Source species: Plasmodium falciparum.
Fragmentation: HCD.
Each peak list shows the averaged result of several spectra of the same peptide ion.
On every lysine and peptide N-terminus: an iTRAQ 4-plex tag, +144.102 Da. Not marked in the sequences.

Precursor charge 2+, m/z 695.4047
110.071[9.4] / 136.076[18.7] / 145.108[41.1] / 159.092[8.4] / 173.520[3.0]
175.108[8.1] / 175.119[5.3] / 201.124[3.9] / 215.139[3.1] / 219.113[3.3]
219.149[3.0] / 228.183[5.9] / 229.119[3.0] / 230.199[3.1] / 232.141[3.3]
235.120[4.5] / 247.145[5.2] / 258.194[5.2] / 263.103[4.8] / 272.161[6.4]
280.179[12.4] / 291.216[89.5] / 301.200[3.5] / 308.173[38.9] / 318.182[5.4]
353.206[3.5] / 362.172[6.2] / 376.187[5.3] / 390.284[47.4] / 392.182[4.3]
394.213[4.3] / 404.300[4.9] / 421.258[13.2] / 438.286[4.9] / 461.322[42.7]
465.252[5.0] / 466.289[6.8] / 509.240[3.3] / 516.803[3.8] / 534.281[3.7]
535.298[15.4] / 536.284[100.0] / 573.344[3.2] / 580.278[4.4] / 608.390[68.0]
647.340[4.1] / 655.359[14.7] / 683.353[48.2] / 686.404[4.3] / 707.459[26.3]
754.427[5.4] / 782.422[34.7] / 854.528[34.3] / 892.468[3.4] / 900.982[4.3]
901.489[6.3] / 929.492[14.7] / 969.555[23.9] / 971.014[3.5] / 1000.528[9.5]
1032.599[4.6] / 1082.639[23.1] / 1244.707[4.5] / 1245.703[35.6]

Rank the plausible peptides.
YLDFVFAVK, firm

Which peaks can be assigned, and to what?
* 136.076 = imm Y
* 145.108 = cleaved tag
* 201.124 = LD-CO internal
* 219.113 = FA internal
* 219.149 = FV-CO internal
* 229.119 = LD internal
* 247.145 = FV internal
* 263.103 = DF internal
* 280.179 = a1
* 291.216 = y1
* 308.173 = b1
* 318.182 = VFA internal
* 362.172 = DFV internal
* 376.187 = LDF internal
* 390.284 = y2
* 394.213 = FVF internal
* 421.258 = b2
* 461.322 = y3
* 465.252 = FVFA internal
* 509.240 = DFVF internal
* 536.284 = b3
* 608.390 = y4
* 655.359 = a4
* 683.353 = b4
* 686.404 = precursor-H2O^2
* 707.459 = y5
* 754.427 = a5
* 782.422 = b5
* 854.528 = y6
* 901.489 = a6
* 929.492 = b6
* 969.555 = y7
* 1000.528 = b7
* 1082.639 = y8